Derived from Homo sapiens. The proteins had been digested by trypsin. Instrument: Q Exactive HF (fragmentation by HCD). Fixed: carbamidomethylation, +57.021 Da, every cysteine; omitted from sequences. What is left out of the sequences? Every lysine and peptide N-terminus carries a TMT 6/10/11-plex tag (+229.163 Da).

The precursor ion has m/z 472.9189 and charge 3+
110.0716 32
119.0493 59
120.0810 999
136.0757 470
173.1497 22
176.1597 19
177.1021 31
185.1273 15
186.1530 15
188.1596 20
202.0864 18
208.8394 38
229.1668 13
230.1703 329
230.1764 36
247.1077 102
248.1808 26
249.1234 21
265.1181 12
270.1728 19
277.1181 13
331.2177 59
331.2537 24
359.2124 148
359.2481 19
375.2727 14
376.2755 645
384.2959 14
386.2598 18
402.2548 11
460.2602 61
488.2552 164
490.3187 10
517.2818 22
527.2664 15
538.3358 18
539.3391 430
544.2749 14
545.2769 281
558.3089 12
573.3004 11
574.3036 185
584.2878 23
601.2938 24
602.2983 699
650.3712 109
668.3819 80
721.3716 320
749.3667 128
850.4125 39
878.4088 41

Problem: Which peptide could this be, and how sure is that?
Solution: EEGGFEYK
Estimated probability: 99%

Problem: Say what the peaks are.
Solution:
* 120.0810 = imm. F
* 136.0757 = imm. Y
* 230.1703 = whole tag
* 249.1234 = int(FE-CO)
* 270.1728 = y2 2+
* 277.1181 = int(FE)
* 331.2177 = a1
* 359.2124 = b1
* 359.2481 = y1-NH3
* 376.2755 = y1
* 460.2602 = a2
* 488.2552 = b2
* 517.2818 = a3
* 527.2664 = b3-H2O
* 539.3391 = y2
* 545.2769 = b3
* 574.3036 = a4
* 584.2878 = b4-H2O
* 602.2983 = b4
* 650.3712 = y3-H2O
* 668.3819 = y3
* 721.3716 = a5
* 749.3667 = b5
* 850.4125 = a6
* 878.4088 = b6

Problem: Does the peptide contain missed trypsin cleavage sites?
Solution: No missed cleavages.

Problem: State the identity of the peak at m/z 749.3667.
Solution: m/z 749.3667 corresponds to b5, i.e. the first 5 residues (EEGGF), charge 1+.

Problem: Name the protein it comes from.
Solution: Coatomer subunit gamma-1 (COPG1, Q9Y678), residues 407 to 414.

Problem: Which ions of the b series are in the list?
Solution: b1, b2, b3, b4, b5 and b6.